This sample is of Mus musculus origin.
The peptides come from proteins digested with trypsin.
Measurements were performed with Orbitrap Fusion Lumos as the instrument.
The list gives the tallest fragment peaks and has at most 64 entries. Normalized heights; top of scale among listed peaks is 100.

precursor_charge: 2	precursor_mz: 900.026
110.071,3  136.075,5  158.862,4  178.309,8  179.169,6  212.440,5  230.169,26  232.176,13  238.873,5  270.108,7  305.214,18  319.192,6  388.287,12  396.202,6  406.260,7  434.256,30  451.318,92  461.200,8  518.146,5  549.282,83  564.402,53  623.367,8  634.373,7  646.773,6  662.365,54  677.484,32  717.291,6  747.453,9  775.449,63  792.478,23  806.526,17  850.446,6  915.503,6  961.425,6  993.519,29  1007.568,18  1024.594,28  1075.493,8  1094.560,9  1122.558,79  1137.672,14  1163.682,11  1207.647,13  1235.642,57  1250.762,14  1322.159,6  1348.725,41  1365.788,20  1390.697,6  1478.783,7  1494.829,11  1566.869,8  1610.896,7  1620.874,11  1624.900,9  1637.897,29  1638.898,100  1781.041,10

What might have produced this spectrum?
[TMTpro]-EDLIW[Dioxidation]EILK[TMTpro] (0.90)

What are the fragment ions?
- y1, 451.318
- y2, 564.402
- y3, 677.484
- y4, 806.526
- y5, 1024.594
- y6, 1137.672
- y7, 1250.762
- y8, 1365.788
- b1, 434.256
- b2, 549.282
- b3, 662.365
- b4, 775.449
- b5, 993.519
- b6, 1122.558
- b7, 1235.642
- b8, 1348.725
- y5-NH3, 1007.568
- a1, 406.260
- a3, 634.373
- a4, 747.453
- a6, 1094.560
- a7, 1207.647
- int IW[Dioxidation]E, 461.200
- cleaved tag, 305.214